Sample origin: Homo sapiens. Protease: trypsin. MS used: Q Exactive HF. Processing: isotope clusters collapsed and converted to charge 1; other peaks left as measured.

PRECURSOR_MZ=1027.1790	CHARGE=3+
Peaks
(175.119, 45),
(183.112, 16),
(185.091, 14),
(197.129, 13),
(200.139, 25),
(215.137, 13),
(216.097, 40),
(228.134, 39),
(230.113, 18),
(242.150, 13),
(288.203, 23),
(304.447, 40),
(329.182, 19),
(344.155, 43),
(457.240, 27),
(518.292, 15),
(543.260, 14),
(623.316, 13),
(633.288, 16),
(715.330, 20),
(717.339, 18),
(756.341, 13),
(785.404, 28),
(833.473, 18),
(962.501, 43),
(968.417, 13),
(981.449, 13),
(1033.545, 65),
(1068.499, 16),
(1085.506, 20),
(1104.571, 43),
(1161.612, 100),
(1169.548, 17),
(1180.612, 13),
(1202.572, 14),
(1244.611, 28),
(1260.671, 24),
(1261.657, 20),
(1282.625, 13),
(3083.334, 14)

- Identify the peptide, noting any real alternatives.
    SQQIEESTTVVTTQSAEVGAAETTLTELR (very high)

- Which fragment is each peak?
  175.119 -> y1+ | 197.129 -> int(TL-H2O) | 215.137 -> int(TL) | 216.097 -> b2+ | 228.134 -> int(VGA) | 230.113 -> int(TQ) | 242.150 -> int(QI) | 288.203 -> y2+ | 344.155 -> b3+ | 457.240 -> b4+ | 518.292 -> y4+ | 715.330 -> b6+ | 833.473 -> y7+ | 962.501 -> y8+ | 1033.545 -> y9+ | 1085.506 -> b10-H2O+ | 1104.571 -> y10+ | 1161.612 -> y11+ | 1202.572 -> b11+ | 1260.671 -> y12+

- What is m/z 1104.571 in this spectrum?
  The peak at m/z 1104.571 is assigned to y10+, which represents the last 10 residues (AAETTLTELR), charge 1+.

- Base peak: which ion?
  At m/z 1161.612 the ion is y11+, which denotes the last 11 residues (GAAETTLTELR), charge 1+.

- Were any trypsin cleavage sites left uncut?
  No site was missed.

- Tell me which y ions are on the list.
  y1, y2, y4, y7, y8, y9, y10, y11 and y12.